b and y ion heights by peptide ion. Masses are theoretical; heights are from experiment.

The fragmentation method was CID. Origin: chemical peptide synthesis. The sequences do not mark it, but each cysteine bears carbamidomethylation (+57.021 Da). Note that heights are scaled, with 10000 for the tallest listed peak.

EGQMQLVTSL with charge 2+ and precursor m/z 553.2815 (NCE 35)
{187.071, 724} (b2+)
{219.134, 1015} (y2+)
{315.130, 809} (b3+)
{320.182, 4772} (y3+)
{419.250, 4909} (y4+)
{446.170, 1995} (b4+)
{532.334, 9862} (y5+)
{574.229, 2592} (b5+)
{660.393, 4180} (y6+)
{687.313, 3441} (b6+)
{786.381, 10000} (b7+)
{791.433, 2222} (y7+)
{887.429, 557} (b8+)
{919.492, 192} (y8+)
{974.461, 1715} (b9+)
{976.513, 895} (y9+)

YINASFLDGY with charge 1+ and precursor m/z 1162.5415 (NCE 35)
{354.130, 168} (y3+)
{391.198, 411} (b3+)
{462.235, 755} (b4+)
{467.214, 297} (y4+)
{549.267, 966} (b5+)
{614.282, 1870} (y5+)
{696.335, 3813} (b6+)
{701.314, 1523} (y6+)
{772.351, 984} (y7+)
{809.419, 5825} (b7+)
{886.394, 3093} (y8+)
{924.446, 10000} (b8+)
{981.468, 5518} (b9+)
{999.478, 380} (y9+)

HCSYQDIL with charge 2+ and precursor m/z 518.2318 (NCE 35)
{245.186, 110} (y2+)
{274.600, 1} (b4++)
{298.097, 7} (b2+)
{338.629, 38} (b5++)
{360.213, 79} (y3+)
{385.129, 14} (b3+)
{396.142, 626} (b6++)
{452.685, 10000} (b7++)
{488.271, 65} (y4+)
{548.192, 112} (b4+)
{651.335, 9} (y5+)
{676.251, 344} (b5+)
{738.367, 3} (y6+)
{791.278, 2437} (b6+)
{898.398, 2} (y7+)
{904.362, 1567} (b7+)

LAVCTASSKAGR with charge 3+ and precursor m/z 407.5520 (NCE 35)
{152.092, 3} (y3++)
{175.119, 48} (y1+)
{185.128, 1361} (b2+)
{216.140, 12} (y4++)
{232.140, 33} (y2+)
{259.656, 28} (y5++)
{284.197, 242} (b3+)
{303.172, 157} (y6++)
{303.178, 157} (y3+)
{338.690, 90} (y7++)
{389.214, 602} (y8++)
{431.272, 46} (y4+)
{444.228, 56} (b4+)
{469.230, 1597} (y9++)
{518.305, 311} (y5+)
{518.764, 10000} (y10++)
{523.769, 150} (b11++)
{545.275, 125} (b5+)
{554.282, 2365} (y11++)
{605.337, 15} (y6+)
{616.312, 34} (b6+)
{676.374, 16} (y7+)
{703.344, 2} (b7+)
{777.421, 34} (y8+)
{790.376, 3} (b8+)
{937.452, 1} (y9+)

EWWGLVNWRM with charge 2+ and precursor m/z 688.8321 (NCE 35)
{306.159, 980} (y2+)
{316.129, 898} (b2+)
{353.179, 10} (y5++)
{438.231, 39} (y7++)
{492.239, 2063} (y3+)
{502.208, 454} (b3+)
{531.271, 4041} (y8++)
{559.230, 473} (b4+)
{606.282, 10000} (y4+)
{614.307, 3025} (b9++)
{624.311, 378} (y9++)
{672.314, 1959} (b5+)
{705.350, 7148} (y5+)
{771.382, 2075} (b6+)
{818.434, 1427} (y6+)
{875.456, 4207} (y7+)
{885.425, 458} (b7+)
{1061.535, 2947} (y8+)
{1071.505, 396} (b8+)
{1227.606, 110} (b9+)
{1247.614, 28} (y9+)

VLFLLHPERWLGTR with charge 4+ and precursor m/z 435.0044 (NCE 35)
{175.119, 7} (y1+)
{213.160, 557} (b2+)
{223.640, 2} (y4++)
{263.489, 1} (y6+++)
{276.167, 2} (y2+)
{333.188, 15} (y3+)
{338.854, 38} (y8+++)
{360.228, 27} (b3+)
{362.231, 30} (b6++)
{384.540, 54} (y9+++)
{410.758, 26} (b7++)
{422.235, 166} (y10+++)
{446.272, 6} (y4+)
{459.251, 6} (y7++)
{459.930, 276} (y11+++)
{473.312, 17} (b4+)
{475.279, 2} (b8++)
{487.950, 3} (b12+++)
{507.778, 161} (y8++)
{508.953, 10000} (y12+++)
{521.633, 3} (b13+++)
{546.647, 566} (y13+++)
{553.329, 1} (b9++)
{576.307, 56} (y9++)
{586.396, 4} (b5+)
{632.849, 139} (y10++)
{689.391, 33} (y11++)
{723.455, 4} (b6+)
{731.422, 1} (b12++)
{917.495, 1} (y7+)

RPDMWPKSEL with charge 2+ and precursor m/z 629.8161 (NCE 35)
{254.161, 1339} (b2+)
{261.145, 265} (y2+)
{287.166, 135} (y5++)
{348.177, 445} (y3+)
{369.188, 3550} (b3+)
{380.205, 254} (y6++)
{392.184, 342} (b6++)
{456.231, 610} (b7++)
{476.271, 365} (y4+)
{500.229, 2651} (b4+)
{503.239, 343} (y8++)
{551.766, 408} (y9++)
{564.269, 4741} (b9++)
{573.324, 10000} (y5+)
{686.308, 7627} (b5+)
{759.404, 449} (y6+)
{783.361, 315} (b6+)
{890.444, 1494} (y7+)
{911.456, 3347} (b7+)
{998.488, 416} (b8+)
{1005.471, 674} (y8+)
{1102.524, 141} (y9+)

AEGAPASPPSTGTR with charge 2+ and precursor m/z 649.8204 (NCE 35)
{201.087, 329} (b2+)
{258.108, 1105} (b3+)
{276.167, 37} (y2+)
{329.146, 1854} (b4+)
{333.188, 215} (y3+)
{358.190, 261} (y7++)
{401.706, 174} (y8++)
{426.198, 357} (b5+)
{434.236, 174} (y4+)
{437.225, 31} (y9++)
{485.751, 10000} (y10++)
{497.235, 707} (b6+)
{521.268, 616} (y5+)
{521.270, 616} (y11++)
{549.781, 785} (y12++)
{584.267, 2351} (b7+)
{614.302, 637} (y13++)
{618.321, 618} (y6+)
{681.320, 121} (b8+)
{715.373, 6592} (y7+)
{778.373, 64} (b9+)
{802.405, 2151} (y8+)
{865.405, 85} (b10+)
{873.442, 537} (y9+)
{966.453, 225} (b11+)
{970.495, 9824} (y10+)
{1023.474, 71} (b12+)
{1041.532, 70} (y11+)
{1098.554, 267} (y12+)
{1124.522, 84} (b13+)

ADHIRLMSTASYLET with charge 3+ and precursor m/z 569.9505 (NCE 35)
{187.071, 113} (b2+)
{219.111, 281} (b4++)
{249.108, 303} (y2+)
{297.161, 114} (b5++)
{324.130, 239} (b3+)
{353.703, 294} (b6++)
{362.192, 130} (y3+)
{419.224, 499} (b7++)
{462.740, 234} (b8++)
{513.263, 1149} (b9++)
{525.255, 810} (y4+)
{548.782, 2216} (b10++)
{592.298, 1138} (b11++)
{593.315, 744} (b5+)
{612.288, 159} (y5+)
{636.319, 182} (y11++)
{673.830, 1416} (b12++)
{683.325, 521} (y6+)
{692.861, 127} (y12++)
{706.399, 195} (b6+)
{730.372, 4871} (b13++)
{761.390, 410} (y13++)
{784.372, 121} (y7+)
{794.893, 10000} (b14++)
{837.440, 275} (b7+)
{871.404, 429} (y8+)
{924.472, 143} (b8+)
{1002.445, 64} (y9+)
{1025.520, 139} (b9+)
{1096.557, 32} (b10+)
{1115.529, 16} (y10+)
{1183.589, 5} (b11+)
{1271.630, 10} (y11+)
{1346.652, 11} (b12+)
{1459.736, 9} (b13+)